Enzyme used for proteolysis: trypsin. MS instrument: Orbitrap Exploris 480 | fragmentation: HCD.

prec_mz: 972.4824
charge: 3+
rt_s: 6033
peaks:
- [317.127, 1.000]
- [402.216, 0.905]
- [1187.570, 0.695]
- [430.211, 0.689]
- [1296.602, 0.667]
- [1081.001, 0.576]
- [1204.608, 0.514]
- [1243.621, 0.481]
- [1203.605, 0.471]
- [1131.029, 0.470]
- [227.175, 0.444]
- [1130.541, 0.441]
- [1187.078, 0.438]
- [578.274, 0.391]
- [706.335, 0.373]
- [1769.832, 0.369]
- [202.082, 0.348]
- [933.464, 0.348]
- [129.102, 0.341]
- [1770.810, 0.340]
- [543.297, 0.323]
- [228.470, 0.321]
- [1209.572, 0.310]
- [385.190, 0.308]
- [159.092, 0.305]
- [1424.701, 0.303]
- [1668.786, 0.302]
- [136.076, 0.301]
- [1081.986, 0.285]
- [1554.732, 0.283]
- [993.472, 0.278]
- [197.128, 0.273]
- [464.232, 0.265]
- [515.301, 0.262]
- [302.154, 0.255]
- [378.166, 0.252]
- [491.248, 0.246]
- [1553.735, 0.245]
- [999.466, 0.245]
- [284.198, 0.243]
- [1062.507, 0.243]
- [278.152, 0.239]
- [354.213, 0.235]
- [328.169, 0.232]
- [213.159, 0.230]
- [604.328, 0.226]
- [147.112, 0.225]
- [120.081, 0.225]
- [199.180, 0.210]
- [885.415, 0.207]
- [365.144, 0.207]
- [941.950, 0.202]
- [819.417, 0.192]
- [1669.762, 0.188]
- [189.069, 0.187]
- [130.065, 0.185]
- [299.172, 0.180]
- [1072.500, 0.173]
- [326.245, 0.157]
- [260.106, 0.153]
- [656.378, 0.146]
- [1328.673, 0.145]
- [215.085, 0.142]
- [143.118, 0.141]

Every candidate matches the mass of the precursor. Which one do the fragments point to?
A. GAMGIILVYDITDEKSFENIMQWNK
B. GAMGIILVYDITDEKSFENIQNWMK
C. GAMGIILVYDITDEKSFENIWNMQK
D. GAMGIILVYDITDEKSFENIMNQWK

Choice B (GAMGIILVYDITDEKSFENIQNWMK). Matched fragment ions of the b and y series: 24 for A, 27 for B, 24 for C and 24 for D.

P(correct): 99%
Peak labels:
317.127 b4
402.216 a5
1187.570 y19^2 isotope
430.211 b5
1296.602 y10
1081.001 y17^2
1243.621 y20^2
227.175 II internal
1130.541 y18^2
1187.078 y19^2
578.274 y4
706.335 y5
1769.832 y14
933.464 y7
129.102 y1-H2O
543.297 b6
1209.572 y9
159.092 immonium W
1424.701 y11
1668.786 y13
136.076 immonium Y
1554.732 y12 isotope
464.232 y3
515.301 a6
302.154 MGI internal
378.166 VYD internal
491.248 LVYD internal
1553.735 y12
999.466 y16^2
284.198 GII internal
1062.507 y8
278.152 y2
213.159 LV internal
147.112 y1
120.081 immonium F
199.180 II-CO internal
885.415 y14^2
941.950 y15^2
819.417 y6
189.069 MG internal
1072.500 y17-NH3^2
326.245 ILV internal
260.106 b3
656.378 b7
1328.673 y22^2